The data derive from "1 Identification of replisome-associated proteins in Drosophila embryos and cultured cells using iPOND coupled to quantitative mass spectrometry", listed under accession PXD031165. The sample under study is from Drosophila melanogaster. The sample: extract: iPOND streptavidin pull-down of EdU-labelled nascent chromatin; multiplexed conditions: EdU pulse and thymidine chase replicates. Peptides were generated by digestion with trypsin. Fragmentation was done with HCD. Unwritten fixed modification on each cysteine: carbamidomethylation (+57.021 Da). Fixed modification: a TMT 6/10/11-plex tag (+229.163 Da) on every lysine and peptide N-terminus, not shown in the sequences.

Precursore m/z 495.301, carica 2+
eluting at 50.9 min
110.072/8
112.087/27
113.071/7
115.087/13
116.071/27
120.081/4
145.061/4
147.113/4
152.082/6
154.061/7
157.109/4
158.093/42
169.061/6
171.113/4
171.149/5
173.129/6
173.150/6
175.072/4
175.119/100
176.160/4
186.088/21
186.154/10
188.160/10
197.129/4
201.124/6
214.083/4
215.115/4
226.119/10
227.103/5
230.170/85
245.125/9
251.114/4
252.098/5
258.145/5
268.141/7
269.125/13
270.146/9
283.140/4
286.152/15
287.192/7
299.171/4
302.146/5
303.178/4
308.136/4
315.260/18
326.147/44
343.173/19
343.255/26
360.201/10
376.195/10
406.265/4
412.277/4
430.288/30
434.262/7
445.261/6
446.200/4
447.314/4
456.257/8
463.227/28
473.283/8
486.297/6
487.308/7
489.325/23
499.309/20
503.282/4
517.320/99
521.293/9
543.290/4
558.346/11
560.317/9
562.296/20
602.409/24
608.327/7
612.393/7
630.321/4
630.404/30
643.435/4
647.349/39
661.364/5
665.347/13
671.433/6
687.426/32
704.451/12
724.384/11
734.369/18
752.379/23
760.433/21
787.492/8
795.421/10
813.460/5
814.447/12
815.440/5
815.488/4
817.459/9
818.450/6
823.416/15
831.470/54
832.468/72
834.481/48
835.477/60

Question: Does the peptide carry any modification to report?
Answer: No modification to report.

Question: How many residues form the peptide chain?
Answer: 7 residues.

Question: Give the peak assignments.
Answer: 175.119 y1 +R, 303.178 y2 +Q, 360.201 y3 +G, 473.283 y4 +I, 560.317 y5 +S, 647.349 y6 +S, 343.255 b1 +L, 430.288 b2 +S, 517.320 b3 +S, 630.404 b4 +I, 687.426 b5 +G, 815.488 b6 +Q, 157.109 y1-H2O, 158.093 y1-NH3, 286.152 y2-NH3, 343.173 y3-NH3, 456.257 y4-NH3, 543.290 y5-NH3, 630.321 y6-NH3, 412.277 b2-H2O, 499.309 b3-H2O, 612.393 b4-H2O, 315.260 a1, 489.325 a3, 602.409 a4, 787.492 a6, 486.297 precursor-H2O^2, 258.145 internal SIG, 299.171 internal IGQ, 112.087 imm(R-NH3), 230.170 tag ion

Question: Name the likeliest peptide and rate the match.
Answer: LSSIGQR (prob. 0.99)

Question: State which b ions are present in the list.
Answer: b1, b2, b3, b4, b5 and b6.

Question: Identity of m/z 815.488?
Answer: Assignment for m/z 815.488: b6, i.e. the first 6 residues (LSSIGQ), charge 1+.

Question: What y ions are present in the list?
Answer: y1, y2, y3, y4, y5 and y6.

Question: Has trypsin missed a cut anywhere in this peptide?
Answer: Zero.